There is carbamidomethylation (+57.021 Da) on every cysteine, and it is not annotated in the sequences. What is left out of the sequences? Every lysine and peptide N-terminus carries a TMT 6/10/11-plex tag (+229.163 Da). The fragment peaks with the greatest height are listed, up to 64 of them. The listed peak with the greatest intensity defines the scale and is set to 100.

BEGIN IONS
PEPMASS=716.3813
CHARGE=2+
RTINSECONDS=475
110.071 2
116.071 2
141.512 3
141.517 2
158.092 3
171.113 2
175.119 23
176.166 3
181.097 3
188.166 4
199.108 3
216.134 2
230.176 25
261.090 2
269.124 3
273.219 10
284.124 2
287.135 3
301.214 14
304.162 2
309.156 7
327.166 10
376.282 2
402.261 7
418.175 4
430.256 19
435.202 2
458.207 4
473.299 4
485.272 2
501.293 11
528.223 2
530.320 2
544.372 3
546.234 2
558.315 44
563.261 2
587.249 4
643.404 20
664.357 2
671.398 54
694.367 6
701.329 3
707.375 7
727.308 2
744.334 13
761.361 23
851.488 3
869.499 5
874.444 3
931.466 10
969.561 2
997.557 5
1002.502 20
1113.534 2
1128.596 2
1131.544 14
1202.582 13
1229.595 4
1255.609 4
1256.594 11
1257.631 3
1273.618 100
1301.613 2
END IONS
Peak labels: 158.092 -> y1-NH3, 171.113 -> internal GI, 175.119 -> y1, 181.097 -> internal PT-H2O, 199.108 -> internal PT, 261.090 -> internal ME, 287.135 -> y2-NH3, 304.162 -> y2, 309.156 -> internal PTQ-H2O, 327.166 -> internal PTQ, 418.175 -> y3-NH3, 435.202 -> y3, 458.207 -> internal PTQM, 473.299 -> a3, 501.293 -> b3, 546.234 -> y4-NH3, 558.315 -> b4, 563.261 -> y4, 587.249 -> internal PTQME, 671.398 -> b5, 707.375 -> parent-H2O 2+, 744.334 -> y6-NH3, 761.361 -> y6, 851.488 -> b7-H2O, 869.499 -> b7, 874.444 -> y7, 931.466 -> y8, 969.561 -> a8, 997.557 -> b8, 1002.502 -> y9, 1113.534 -> y10-H2O, 1128.596 -> b9, 1131.544 -> y10, 1257.631 -> b10
Best match: AEAGIPTQMER
Confidence: 99%
PTMs: only the fixed ones
Calculated monoisotopic mass: 1430.7391 Da
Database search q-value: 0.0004
Protein match: Phosphoribosylaminoimidazole-succinocarboxamide synthase (purC, P0A7D9)
Observed mass: 1430.748 Da

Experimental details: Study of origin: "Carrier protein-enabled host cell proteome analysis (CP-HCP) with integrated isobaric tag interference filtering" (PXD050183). Material from Escherichia coli was analysed. Conditions of this sample: strain: DH5-alpha; material: cell lysate digest; medium: LB broth. The digestion used trypsin. The instrument was Orbitrap Fusion, and the fragmentation method was HCD.